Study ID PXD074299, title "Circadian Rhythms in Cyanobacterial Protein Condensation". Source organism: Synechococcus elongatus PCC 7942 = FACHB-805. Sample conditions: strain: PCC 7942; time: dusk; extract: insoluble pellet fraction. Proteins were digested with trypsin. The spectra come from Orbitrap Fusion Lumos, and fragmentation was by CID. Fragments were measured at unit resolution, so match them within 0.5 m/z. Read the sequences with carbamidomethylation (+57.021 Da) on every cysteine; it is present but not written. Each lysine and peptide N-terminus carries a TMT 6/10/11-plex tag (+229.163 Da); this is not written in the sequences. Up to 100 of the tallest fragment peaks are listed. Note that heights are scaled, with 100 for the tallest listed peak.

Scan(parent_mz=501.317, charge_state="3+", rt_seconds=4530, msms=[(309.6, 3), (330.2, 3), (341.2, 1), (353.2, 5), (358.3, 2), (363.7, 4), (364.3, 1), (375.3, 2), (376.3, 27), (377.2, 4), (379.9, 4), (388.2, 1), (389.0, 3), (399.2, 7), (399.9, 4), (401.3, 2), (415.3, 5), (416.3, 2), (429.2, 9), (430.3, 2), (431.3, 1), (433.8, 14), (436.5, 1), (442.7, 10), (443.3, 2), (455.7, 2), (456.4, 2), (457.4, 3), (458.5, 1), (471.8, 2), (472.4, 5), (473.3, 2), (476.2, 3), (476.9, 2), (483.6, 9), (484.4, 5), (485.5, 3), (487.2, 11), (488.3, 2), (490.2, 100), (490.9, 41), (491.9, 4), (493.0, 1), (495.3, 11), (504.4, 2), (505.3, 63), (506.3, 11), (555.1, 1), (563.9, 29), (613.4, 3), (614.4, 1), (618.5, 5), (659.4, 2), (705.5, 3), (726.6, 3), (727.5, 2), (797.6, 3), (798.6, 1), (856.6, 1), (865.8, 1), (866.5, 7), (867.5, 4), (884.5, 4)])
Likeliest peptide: QAALLASIEK
Chance of being right: 99%
Alternative assignments: n/a
PTMs: only the fixed ones
Calculated mass: 1500.9281 Da
Intensity explained: 67%
Bonds covered: 7 of 9
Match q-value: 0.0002
From protein: DUF3086 domain-containing protein (Synpcc7942_0380, Q31RA7)
Residues: 79-88
Species: Synechococcus elongatus
Stretches of unproven order: Q1-A2, A3-L4
Identified fragments:
  330.2 a1
  353.2 y4^2+
  376.3 y1
  377.2 y1 13C
  401.3 a2
  429.2 b2
  430.3 b2 13C
  433.8 b7-H2O^2+
  442.7 b7^2+
  472.4 a3
  490.2 b8-H2O^2+
  495.3 precursor-H2O^3+
  505.3 y2
  506.3 y2 13C
  563.9 b9^2+ or y9-H2O^2+
  613.4 b4
  618.5 y3
  705.5 y4
  726.6 b5
  727.5 b5 13C
  797.6 b6
  798.6 b6 13C
  884.5 b7